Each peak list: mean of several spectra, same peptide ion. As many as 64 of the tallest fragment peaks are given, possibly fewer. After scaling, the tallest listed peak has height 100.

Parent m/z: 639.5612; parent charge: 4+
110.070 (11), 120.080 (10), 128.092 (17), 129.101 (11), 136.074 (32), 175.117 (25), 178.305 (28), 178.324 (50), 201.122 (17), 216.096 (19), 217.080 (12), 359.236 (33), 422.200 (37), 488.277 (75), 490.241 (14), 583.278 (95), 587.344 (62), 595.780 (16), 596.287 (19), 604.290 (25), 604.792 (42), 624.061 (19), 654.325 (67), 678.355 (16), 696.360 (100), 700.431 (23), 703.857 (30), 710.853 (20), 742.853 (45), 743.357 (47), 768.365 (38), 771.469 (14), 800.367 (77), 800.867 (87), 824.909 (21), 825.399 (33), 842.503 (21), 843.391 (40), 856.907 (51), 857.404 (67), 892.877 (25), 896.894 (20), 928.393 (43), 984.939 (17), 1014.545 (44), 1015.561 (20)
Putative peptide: ERAPELM(+15.99)IDGEM(+15.99)HGDAALVEAIR, 99%
Chemical formula: C106H175N31O38S2
Monoisotopic mass: 2554.2156 Da
Matched intensity: 72%
Bond coverage: 13 of 22
Order not shown by the fragments: E1-E5, G10-H13, G14-D15, A21-I22
Interpreted peaks: {"175.117": "y_1", "359.236": "y_3", "488.277": "y_4", "587.344": "y_5", "700.431": "y_6", "771.469": "y_7", "842.503": "y_8", "1014.545": "y_10", "742.853": "y_14^2", "800.367": "y_15^2", "856.907": "y_16^2", "583.278": "b_5", "696.360": "b_6", "843.391": "b_7", "422.200": "b_7^2", "892.877": "b_16^2", "928.393": "b_17^2", "984.939": "b_18^2", "710.853": "y_14-CH4SO^2", "768.365": "y_15-CH4SO^2", "824.909": "y_16-CH4SO^2", "678.355": "b_6-H2O", "110.070": "immonium H", "743.357": "y_14^2 13C", "800.867": "y_15^2 13C", "825.399": "y_16-CH4SO^2 13C", "857.404": "y_16^2 13C", "1015.561": "y_10 13C"}

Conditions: The origin of the sample is Escherichia coli. Fragmented by HCD.